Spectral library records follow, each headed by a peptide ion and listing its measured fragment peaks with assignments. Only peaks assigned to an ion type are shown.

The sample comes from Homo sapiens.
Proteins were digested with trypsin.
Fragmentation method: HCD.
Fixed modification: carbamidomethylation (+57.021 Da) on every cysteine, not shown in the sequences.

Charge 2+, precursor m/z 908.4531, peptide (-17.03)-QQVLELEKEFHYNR
175.119	8	y1
240.097	14	b2
243.133	16	internal LE
289.159	14	y2
311.171	30	a3
339.166	100	b3
342.201	9	internal VLE
356.214	10	internal LEL
424.256	10	a4
452.255	57	b4
581.293	49	b5
589.282	17	y4
682.837	11	b11^2+
736.350	45	y5
739.369	16	y11^2+
865.384	65	y6
899.442	35	prec-H2O^2+
993.490	62	y7
1122.537	44	y8
1235.624	50	y9
1364.672	47	b11
1477.732	16	y11
Confidence in the match: 0.99

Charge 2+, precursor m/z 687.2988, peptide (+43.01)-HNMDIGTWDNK
110.072	68	H immonium
129.102	36	y1-H2O
130.086	9	y1-NH3
147.113	19	y1
153.077	47	a1
159.092	14	W immonium
181.072	100	b1
244.128	10	y2-NH3
261.156	57	y2
278.089	13	b2-NH3
295.115	27	b2
376.183	21	y3
409.129	14	b3-NH3
426.156	6	b3
524.156	34	b4-NH3
541.182	14	b4
562.262	20	y4
637.240	12	b5-NH3
654.266	9	b5
663.308	8	y5
678.785	74	prec-NH3^2+
694.260	6	b6-NH3
702.318	5	y6-H2O
720.331	48	y6
833.415	29	y7
948.441	35	y8
1079.483	25	y9
1113.442	5	b9
1176.495	6	y10-NH3
1193.527	39	y10
Confidence in the match: 0.99